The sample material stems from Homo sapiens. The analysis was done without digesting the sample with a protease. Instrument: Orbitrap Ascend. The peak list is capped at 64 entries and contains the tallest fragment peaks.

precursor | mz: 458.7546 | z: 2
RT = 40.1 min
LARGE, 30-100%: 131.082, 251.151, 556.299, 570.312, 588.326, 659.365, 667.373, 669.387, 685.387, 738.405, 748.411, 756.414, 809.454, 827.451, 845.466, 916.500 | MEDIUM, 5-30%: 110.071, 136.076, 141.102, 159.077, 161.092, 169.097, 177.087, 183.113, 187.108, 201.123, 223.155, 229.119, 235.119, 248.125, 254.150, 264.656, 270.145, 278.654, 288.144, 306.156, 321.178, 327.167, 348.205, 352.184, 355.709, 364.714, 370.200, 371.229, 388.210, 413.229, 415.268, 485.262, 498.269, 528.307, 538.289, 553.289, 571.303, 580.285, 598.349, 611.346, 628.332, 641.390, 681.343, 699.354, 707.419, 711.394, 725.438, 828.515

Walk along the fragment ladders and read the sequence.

Precursor neutral mass is 915.495 Da (m/z 458.7546, charge state 2+).

Starting from water plus a proton (19.018), the y series reads from the C-terminus:
y2 161.092: +142.074 = perhaps A + A
y3 248.125: +87.033 = S
y5 498.269: +250.144 = possibly H + L/I (order not shown)
y6 611.346: +113.077 = L/I
y7 748.411: +137.065 = H
y8 845.466: +97.055 = P
Final y -> MH+: 71.04 = A

b ions: N-terminus first, starting mass one proton (1.007):
b2 169.097: +168.090 = possibly A + P (order not shown)
b3 306.156: +137.059 = H
b5 556.299: +250.143 = possibly H + L/I (order not shown)
b6 669.387: +113.088 = L/I
b7 756.414: +87.027 = S
b8 827.451: +71.037 = A
Last b ion to whole peptide (MH+, less water): 71.04 = A

Between the cleavages of b 556.299 and y 498.269, by the precursor mass: 137.06 = H

The spectrum is assigned to APHLHLSAA, calculated mass 915.493 Da. Note that the steps do not separate L from I.

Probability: 99%
Assigned peaks: 110.071 is imm. H; 131.082 is int SA-CO; 141.102 is a2; 159.077 is int SA; 161.092 is y2; 169.097 is b2; 183.113 is int LS-H2O; 201.123 is int LS; 223.155 is int HL-CO; 235.119 is int PH; 248.125 is y3; 251.151 is int HL; 278.654 is b5 2+; 288.144 is b3-H2O; 306.156 is b3; 348.205 is int PHL; 388.210 is int HLH; 485.262 is int PHLH; 498.269 is y5; 528.307 is a5; 538.289 is b5-H2O; 556.299 is b5; 598.349 is int PHLHL; 611.346 is y6; 641.390 is a6; 669.387 is b6; 738.405 is b7-H2O; 748.411 is y7; 756.414 is b7; 827.451 is b8; 845.466 is y8; 916.500 is precursor